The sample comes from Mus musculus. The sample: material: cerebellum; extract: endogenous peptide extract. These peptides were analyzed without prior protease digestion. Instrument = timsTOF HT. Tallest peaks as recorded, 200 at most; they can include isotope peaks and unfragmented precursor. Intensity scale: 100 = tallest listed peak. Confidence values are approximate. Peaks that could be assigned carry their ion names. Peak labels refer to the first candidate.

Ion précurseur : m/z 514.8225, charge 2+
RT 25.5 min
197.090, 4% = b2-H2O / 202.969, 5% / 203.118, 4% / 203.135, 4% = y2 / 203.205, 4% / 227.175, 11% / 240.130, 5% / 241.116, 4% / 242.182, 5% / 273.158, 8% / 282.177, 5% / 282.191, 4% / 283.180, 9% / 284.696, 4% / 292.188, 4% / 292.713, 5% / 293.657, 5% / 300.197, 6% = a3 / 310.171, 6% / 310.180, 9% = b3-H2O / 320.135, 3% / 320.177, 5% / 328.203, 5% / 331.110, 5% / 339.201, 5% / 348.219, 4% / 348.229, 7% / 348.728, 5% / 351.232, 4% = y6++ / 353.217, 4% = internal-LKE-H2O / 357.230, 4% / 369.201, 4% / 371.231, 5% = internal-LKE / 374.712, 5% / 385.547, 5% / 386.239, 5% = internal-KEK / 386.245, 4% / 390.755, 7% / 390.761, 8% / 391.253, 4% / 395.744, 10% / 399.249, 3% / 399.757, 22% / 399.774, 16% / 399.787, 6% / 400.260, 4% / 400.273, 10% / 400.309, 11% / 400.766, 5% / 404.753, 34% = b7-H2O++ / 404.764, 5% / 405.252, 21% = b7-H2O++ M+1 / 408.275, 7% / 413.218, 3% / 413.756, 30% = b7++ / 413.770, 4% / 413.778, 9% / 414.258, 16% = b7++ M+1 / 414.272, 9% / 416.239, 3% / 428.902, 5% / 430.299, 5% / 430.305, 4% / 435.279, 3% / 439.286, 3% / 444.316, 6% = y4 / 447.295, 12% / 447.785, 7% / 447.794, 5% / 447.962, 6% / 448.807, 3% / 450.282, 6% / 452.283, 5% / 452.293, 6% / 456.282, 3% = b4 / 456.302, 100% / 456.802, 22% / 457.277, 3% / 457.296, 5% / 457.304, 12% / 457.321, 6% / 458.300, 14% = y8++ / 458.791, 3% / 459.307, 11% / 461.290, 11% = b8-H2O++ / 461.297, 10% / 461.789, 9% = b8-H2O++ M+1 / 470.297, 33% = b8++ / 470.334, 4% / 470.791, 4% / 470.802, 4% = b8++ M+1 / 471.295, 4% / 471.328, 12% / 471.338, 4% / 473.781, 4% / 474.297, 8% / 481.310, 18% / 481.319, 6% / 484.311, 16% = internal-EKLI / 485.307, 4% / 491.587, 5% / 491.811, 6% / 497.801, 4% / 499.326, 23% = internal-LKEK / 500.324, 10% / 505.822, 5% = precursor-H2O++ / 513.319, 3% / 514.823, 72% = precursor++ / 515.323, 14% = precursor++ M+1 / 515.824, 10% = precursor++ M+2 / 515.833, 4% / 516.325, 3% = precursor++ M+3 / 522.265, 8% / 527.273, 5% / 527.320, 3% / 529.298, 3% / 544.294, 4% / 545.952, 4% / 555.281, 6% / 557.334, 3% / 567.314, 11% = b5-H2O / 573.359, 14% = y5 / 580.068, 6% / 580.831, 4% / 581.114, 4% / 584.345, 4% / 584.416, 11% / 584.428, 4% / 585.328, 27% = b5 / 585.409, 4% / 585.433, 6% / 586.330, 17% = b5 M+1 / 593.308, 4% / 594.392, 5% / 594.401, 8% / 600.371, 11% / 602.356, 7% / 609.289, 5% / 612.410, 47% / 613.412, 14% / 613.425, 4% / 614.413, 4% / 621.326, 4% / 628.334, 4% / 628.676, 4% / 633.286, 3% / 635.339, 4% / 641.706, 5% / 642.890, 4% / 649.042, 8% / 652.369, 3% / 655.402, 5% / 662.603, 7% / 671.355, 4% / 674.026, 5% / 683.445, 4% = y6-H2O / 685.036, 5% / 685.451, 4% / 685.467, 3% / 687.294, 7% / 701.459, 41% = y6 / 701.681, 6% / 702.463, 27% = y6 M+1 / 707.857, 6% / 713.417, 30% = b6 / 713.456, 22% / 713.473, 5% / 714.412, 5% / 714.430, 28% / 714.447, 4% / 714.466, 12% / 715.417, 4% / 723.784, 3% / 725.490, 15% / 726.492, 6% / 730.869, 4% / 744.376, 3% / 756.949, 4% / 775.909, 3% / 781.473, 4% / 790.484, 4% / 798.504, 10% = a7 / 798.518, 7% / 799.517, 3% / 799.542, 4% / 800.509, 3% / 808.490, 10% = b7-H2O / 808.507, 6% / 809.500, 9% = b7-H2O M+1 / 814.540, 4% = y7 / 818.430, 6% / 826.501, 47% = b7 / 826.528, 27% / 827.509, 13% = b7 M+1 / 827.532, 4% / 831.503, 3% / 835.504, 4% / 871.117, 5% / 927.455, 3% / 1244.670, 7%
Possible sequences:
  (ac)-ATLKEKLIA - 99%
Mods: acetylation on the N-terminus
Formula: C47H85N11O14
Calculated monoisotopic mass: 1027.6277 Da
Share of listed intensity explained: 36%
Bonds covered: 8 of 8
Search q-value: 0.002
From protein: L-lactate dehydrogenase B chain (Ldhb, P16125)
Residues: 2-10
Neutral mass: 1027.630 Da